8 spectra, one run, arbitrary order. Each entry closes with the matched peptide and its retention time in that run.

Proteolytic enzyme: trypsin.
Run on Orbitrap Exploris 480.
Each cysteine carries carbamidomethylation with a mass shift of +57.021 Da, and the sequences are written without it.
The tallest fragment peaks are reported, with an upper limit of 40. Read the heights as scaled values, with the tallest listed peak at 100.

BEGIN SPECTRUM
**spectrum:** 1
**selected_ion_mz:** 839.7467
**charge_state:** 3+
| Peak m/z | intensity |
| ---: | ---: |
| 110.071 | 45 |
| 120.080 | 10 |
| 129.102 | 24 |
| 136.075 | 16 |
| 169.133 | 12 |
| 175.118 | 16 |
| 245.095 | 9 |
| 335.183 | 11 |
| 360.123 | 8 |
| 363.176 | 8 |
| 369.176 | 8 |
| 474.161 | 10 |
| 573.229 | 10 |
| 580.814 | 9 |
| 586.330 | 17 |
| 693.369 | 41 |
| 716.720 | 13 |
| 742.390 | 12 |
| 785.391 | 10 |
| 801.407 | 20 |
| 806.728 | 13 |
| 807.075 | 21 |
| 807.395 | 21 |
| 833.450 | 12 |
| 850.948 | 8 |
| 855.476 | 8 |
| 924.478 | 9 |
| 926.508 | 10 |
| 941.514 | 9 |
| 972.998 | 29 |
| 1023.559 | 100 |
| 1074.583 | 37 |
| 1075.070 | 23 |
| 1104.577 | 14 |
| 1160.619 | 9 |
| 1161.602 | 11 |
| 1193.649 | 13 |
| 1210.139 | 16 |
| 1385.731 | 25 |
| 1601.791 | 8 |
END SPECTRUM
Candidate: VPM[+15.9949]DNPFVSEPGAHPAIYAYGIR
Match confidence: 0.99
Alternatives: none
Assigned peaks:
y9: 1023.559
imm(H): 110.071
y13²⁺: 693.369
y18²⁺: 972.998
y13: 1385.731
y15²⁺: 801.407
imm(Y): 136.075
y1: 175.118
y6: 742.390
a2: 169.133
y8: 926.508
b5: 573.229
imm(F): 120.080
y17²⁺: 924.478
y10: 1160.619
y10²⁺: 580.814
int(PM[+15.9949]): 245.095
y7: 855.476
y16²⁺: 850.948
int(PGAH): 363.176
int(PM[+15.9949]D): 360.123
y15: 1601.791
Recorded at 26.5 min

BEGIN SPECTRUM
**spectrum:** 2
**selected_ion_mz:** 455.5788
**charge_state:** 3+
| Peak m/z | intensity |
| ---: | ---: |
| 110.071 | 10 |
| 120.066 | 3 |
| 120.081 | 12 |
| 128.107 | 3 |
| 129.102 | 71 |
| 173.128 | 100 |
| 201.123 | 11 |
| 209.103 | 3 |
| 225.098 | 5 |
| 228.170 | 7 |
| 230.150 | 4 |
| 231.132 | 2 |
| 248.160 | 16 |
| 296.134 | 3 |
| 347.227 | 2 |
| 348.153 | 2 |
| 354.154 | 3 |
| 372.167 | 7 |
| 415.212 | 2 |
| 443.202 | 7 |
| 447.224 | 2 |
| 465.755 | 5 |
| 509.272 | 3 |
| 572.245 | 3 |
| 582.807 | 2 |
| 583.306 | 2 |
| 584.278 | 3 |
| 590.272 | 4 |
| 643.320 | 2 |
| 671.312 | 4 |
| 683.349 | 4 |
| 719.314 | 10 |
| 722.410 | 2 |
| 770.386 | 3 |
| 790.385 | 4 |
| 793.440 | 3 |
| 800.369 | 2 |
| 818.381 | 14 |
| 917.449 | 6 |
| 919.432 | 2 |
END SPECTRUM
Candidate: SLFSHAFEVVKT
Match confidence: 0.99
Alternatives: none
Assigned peaks:
a2: 173.128
y2: 248.160
imm(F): 120.081
b2: 201.123
imm(H): 110.071
int(FSH): 372.167
int(FSHA): 443.202
int(VK): 228.170
y8²⁺: 465.755
int(SH): 225.098
y2-H2O: 230.150
b7: 790.385
y1: 120.066
int(FSH-H2O): 354.154
int(HA): 209.103
y7: 793.440
y9²⁺: 509.272
int(SHA): 296.134
y2-NH3: 231.132
int(AFEV): 447.224
int(AFE): 348.153
y3: 347.227
y10²⁺ iso1: 583.306
y10²⁺: 582.807
b8: 919.432
b6: 643.320
y6: 722.410
Recorded at 24.8 min

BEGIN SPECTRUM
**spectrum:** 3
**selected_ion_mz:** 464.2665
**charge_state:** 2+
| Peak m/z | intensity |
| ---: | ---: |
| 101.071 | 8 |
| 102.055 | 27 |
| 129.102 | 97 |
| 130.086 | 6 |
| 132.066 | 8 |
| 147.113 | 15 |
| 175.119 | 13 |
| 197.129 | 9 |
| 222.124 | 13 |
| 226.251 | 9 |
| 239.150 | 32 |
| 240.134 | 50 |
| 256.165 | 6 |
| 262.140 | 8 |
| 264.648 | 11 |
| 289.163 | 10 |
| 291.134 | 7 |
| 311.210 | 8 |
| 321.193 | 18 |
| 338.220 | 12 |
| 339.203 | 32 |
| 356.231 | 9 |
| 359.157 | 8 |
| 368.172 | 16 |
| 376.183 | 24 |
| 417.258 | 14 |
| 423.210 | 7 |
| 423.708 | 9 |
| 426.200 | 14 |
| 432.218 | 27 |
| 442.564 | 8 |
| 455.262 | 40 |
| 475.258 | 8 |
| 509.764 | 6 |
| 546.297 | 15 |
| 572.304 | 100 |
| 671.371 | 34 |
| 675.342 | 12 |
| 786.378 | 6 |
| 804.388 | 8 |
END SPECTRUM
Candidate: QKVPVNDK
Match confidence: 0.99
Alternatives: none
Assigned peaks:
y5: 572.304
y1-H2O: 129.102
b2-NH3: 240.134
prec-H2O²⁺: 455.262
y6: 671.371
b3-NH3: 339.203
b2-H2O: 239.150
y3: 376.183
y1: 147.113
int(PVND): 426.200
b3-H2O: 338.220
b3: 356.231
int(VP): 197.129
y2: 262.140
a1: 101.071
y3-NH3: 359.157
y4: 475.258
y1-NH3: 130.086
Recorded at 5.7 min

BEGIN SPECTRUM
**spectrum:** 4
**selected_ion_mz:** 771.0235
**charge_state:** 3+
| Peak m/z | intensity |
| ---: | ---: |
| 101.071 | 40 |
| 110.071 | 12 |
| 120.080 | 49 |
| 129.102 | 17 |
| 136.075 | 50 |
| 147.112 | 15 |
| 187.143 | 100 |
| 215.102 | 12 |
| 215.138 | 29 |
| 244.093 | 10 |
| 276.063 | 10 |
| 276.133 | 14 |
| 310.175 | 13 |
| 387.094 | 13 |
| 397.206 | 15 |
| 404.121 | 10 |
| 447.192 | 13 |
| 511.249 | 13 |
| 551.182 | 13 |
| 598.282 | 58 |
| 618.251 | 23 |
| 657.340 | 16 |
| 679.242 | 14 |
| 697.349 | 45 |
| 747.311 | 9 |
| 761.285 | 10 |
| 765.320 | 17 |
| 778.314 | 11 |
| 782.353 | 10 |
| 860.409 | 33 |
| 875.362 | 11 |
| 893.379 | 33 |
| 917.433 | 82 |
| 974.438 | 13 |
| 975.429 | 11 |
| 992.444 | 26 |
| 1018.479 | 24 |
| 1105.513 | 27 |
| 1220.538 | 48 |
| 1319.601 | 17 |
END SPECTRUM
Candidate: TIQDCFQVVDSTGYVSNSYK
Match confidence: 0.99
Alternatives: none
Assigned peaks:
a2: 187.143
y8: 917.433
y5: 598.282
imm(Y): 136.075
imm(F): 120.080
y11: 1220.538
y6: 697.349
imm(Q): 101.071
b7: 893.379
y7: 860.409
b2: 215.138
y10: 1105.513
b8: 992.444
y9: 1018.479
b5: 618.251
y1-H2O: 129.102
y12: 1319.601
b6: 765.320
y3: 397.206
y1: 147.112
int(FQ): 276.133
y4: 511.249
y2: 310.175
b8-H2O: 974.438
int(VD): 215.102
b8-NH3: 975.429
b7-H2O: 875.362
int(QD): 244.093
int(DC): 276.063
int(QDC): 404.121
b6-H2O: 747.311
Recorded at 27.0 min

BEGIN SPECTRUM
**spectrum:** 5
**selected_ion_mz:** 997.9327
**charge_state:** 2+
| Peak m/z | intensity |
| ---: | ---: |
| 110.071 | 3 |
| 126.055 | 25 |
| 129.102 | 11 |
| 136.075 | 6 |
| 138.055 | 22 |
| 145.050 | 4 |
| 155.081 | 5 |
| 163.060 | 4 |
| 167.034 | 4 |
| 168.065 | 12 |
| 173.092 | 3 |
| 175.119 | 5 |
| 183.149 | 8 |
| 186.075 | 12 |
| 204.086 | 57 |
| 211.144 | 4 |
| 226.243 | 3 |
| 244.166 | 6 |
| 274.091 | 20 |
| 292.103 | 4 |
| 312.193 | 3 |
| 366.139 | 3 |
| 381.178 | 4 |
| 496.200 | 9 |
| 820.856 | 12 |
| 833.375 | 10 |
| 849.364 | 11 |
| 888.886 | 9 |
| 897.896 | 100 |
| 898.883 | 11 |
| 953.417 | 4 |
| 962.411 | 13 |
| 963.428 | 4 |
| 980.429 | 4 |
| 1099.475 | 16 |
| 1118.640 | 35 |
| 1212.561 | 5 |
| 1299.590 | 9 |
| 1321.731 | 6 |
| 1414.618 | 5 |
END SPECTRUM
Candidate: AEPGPEDSLHEQCSPWR
Match confidence: 0.99
Alternatives: none
Assigned peaks:
y15²⁺: 897.896
y8: 1099.475
y7: 962.411
y13²⁺: 820.856
y14²⁺: 849.364
y6: 833.375
y10: 1299.590
int(PGPED): 496.200
y15-H2O²⁺: 888.886
int(PG): 155.081
y11: 1414.618
y9: 1212.561
y1: 175.119
y16-H2O²⁺: 953.417
int(EPGP): 381.178
imm(H): 110.071
a2: 173.092
Recorded at 17.8 min

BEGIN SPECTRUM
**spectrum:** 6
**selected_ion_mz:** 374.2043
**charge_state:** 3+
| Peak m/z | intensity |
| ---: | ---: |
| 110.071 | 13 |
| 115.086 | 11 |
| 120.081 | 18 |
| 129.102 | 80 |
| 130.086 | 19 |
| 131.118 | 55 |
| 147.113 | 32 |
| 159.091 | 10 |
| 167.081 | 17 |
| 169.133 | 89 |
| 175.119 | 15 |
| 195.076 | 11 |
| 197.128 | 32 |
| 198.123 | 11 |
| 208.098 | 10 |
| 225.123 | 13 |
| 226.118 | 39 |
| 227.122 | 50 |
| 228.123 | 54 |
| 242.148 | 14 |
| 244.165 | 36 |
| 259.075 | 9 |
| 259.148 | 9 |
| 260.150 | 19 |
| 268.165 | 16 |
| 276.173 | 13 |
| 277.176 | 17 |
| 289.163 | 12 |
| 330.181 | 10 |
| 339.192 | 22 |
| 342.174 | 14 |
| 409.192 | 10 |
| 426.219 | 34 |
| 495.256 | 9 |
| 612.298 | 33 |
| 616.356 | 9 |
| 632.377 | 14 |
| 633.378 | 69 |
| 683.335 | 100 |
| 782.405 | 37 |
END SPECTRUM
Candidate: IQPVAWHNR
Match confidence: 0.99
Alternatives: none
Assigned peaks:
y5: 683.335
y6: 782.405
y3: 426.219
y4: 612.298
int(PVA): 268.165
y1: 175.119
y5²⁺: 342.174
b2: 242.148
b2-NH3: 225.123
imm(H): 110.071
y2: 289.163
imm(W): 159.091
y3-NH3: 409.192
Recorded at 13.0 min

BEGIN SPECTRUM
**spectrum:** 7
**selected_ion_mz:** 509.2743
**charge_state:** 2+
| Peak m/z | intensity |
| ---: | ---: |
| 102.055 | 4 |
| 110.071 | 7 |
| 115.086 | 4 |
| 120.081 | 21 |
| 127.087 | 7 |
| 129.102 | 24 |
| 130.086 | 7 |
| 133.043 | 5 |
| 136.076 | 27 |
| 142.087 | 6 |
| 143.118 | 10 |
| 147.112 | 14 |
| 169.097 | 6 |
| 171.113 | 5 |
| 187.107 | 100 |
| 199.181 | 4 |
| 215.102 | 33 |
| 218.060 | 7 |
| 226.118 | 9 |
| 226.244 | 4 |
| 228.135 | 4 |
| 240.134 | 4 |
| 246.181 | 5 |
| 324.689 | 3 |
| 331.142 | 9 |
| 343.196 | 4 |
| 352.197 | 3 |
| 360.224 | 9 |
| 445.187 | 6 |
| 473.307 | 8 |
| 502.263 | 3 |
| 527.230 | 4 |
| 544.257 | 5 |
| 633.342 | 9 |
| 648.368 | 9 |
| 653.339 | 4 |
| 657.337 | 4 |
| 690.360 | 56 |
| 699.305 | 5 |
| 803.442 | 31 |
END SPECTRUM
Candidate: DVIGCLNVK
Match confidence: 0.99
Alternatives: none
Assigned peaks:
a2: 187.107
y6: 690.360
b2: 215.102
y7: 803.442
y1-H2O: 129.102
y1: 147.112
int(IG-CO): 143.118
int(IGC): 331.142
y3: 360.224
y5: 633.342
y4: 473.307
y1-NH3: 130.086
int(GC): 218.060
int(GCLN): 445.187
int(IG): 171.113
y2: 246.181
imm(C(cam)): 133.043
int(LN): 228.135
b5-H2O: 527.230
y3-NH3: 343.196
Recorded at 21.8 min

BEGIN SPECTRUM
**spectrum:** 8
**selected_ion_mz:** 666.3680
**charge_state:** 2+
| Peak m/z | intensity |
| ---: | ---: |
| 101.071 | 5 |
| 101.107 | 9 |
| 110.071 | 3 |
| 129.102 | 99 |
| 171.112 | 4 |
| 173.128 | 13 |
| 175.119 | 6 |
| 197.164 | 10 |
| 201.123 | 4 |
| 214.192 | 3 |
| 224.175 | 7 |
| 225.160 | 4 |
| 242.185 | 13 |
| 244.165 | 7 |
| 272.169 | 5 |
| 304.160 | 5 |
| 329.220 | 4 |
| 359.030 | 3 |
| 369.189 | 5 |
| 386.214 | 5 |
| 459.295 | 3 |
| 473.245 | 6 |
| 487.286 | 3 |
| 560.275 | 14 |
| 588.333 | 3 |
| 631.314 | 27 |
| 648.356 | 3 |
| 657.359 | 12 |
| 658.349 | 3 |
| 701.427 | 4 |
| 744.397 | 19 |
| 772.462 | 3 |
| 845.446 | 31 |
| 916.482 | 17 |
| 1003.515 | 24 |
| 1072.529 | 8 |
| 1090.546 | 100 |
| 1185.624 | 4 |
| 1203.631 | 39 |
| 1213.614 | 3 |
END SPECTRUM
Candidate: KLSSATLASSPNR
Match confidence: 0.99
Alternatives: none
Assigned peaks:
y11: 1090.546
y12: 1203.631
y8: 845.446
y6: 631.314
y10: 1003.515
y7: 744.397
y9: 916.482
y5: 560.275
b2: 242.185
int(LS-CO): 173.128
prec-H2O²⁺: 657.359
a1: 101.107
y11-H2O: 1072.529
b2-H2O: 224.175
y1: 175.119
y4: 473.245
y3-NH3: 369.189
y3: 386.214
b3: 329.220
int(LS): 201.123
b2-NH3: 225.160
y12-H2O: 1185.624
b5: 487.286
b8: 772.462
a5: 459.295
b6: 588.333
a2: 214.192
Recorded at 10.2 min